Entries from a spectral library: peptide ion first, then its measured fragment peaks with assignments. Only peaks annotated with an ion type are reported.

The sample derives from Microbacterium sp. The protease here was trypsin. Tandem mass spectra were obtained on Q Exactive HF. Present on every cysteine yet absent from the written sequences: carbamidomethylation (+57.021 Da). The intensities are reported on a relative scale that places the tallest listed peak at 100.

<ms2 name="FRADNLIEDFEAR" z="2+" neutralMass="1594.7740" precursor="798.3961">
<m_z>1350.637 1322.636 1292.614 1221.589 1106.548 1074.517 992.502 959.495 879.420 830.453 766.335 717.371 689.377 637.296 604.288 522.267 490.241 304.177 287.150 246.156 229.130 175.119 158.093 157.108 120.081 112.087</m_z>
<rel_int>40 11 24 13 34 72 5 13 21 5 12 4 4 11 5 75 49 16 26 100 6 65 15 4 48 5</rel_int>
<ann>"b11" "a11" "y11" "b10" "y9" "b9" "y8" "b8" "y7" "b7" "y6" "b6" "a6" "y5" "b5" "y4" "b4" "b2" "b2-NH3" "y2" "y2-NH3" "y1" "y1-NH3" "y1-H2O" "imm. F" "imm. R-NH3"</ann>
</ms2>
Match confidence: very high, 99%

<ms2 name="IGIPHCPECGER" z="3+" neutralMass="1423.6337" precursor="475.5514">
<m_z>1141.460 1044.398 907.339 747.310 650.252 571.228 522.702 521.215 395.149 361.183 298.096 235.119 207.124 175.119 171.113 158.092 143.118 112.087 110.072</m_z>
<rel_int>3 10 58 60 2 3 4 15 17 3 8 100 16 29 32 8 91 4 24</rel_int>
<ann>"y9" "y8" "y7" "y6" "y5" "y9++" "y8++" "y4" "internal PHC" "y3" "internal HC" "internal PH" "internal PH-CO" "y1" "b2" "y1-NH3" "a2" "imm. R-NH3" "imm. H"</ann>
</ms2>
Match confidence: very high, 99%